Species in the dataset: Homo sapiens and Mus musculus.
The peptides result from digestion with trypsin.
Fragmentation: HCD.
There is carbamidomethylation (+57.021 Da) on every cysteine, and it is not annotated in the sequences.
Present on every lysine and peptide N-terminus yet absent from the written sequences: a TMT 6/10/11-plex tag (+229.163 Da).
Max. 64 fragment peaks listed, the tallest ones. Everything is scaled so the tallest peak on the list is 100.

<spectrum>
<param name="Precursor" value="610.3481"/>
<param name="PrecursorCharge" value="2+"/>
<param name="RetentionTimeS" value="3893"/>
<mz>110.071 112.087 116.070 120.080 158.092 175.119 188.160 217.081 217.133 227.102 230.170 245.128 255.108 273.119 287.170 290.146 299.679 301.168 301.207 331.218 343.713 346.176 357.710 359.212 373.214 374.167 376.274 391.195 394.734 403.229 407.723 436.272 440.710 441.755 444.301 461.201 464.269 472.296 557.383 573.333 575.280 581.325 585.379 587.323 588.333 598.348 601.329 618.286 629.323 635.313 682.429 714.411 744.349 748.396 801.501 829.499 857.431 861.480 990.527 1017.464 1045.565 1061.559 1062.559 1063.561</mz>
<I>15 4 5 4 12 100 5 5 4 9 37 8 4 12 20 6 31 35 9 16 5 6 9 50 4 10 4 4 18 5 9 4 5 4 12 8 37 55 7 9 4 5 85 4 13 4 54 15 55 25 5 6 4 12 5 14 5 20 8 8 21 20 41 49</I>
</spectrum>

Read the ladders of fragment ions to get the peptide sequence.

The precursor is at m/z 610.3481, its charge is 2+, and its neutral mass is 1218.682 Da.

y fragments, read from the C-terminus, starting with one water and one proton (19.018):
y1 175.119: +156.101 = R
y2 290.146: +115.027 = D
y3 391.195: +101.049 = T
y5 635.313: +244.118 = a gap that may be F + P, or L/I + M (this step gives no order)
y6 748.396: +113.083 = L/I
y7 861.480: +113.084 = L/I
Spacing between the final y ion and MH+: 358.21 = E with the terminal +229.16

Stepping through the b ions from the N-terminus, beginning from a proton (1.007):
b1 359.212: +358.205 = E with the terminal +229.16
b2 472.296: +113.084 = L/I
b3 585.379: +113.083 = L/I
b4 682.429: +97.050 = P
b5 829.499: +147.070 = F
b7 1045.565: +216.066 = a gap that may be D + T, or E + S (this step gives no order)
Whole peptide (MH+, less water) minus the last b ion: 156.11 = R

Peptide match EILPFTDR; calc. mass 1218.681 Da. Caveat: nothing in these steps tells L from I.

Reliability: secure
Peak identities: 112.09 -> immonium R-NH3; 120.08 -> immonium F; 158.09 -> y1-NH3; 175.12 -> y1; 217.08 -> int. TD; 217.13 -> int. PF-CO; 230.17 -> tag ion; 245.13 -> int. PF; 273.12 -> y2-NH3; 290.15 -> y2; 331.22 -> a1; 346.18 -> int. PFT; 359.21 -> b1; 374.17 -> y3-NH3; 391.20 -> y3; 444.30 -> a2; 461.20 -> int. PFTD; 472.30 -> b2; 557.38 -> a3; 585.38 -> b3; 618.29 -> y5-NH3; 635.31 -> y5; 682.43 -> b4; 748.40 -> y6; 801.50 -> a5; 829.50 -> b5; 861.48 -> y7; 1045.57 -> b7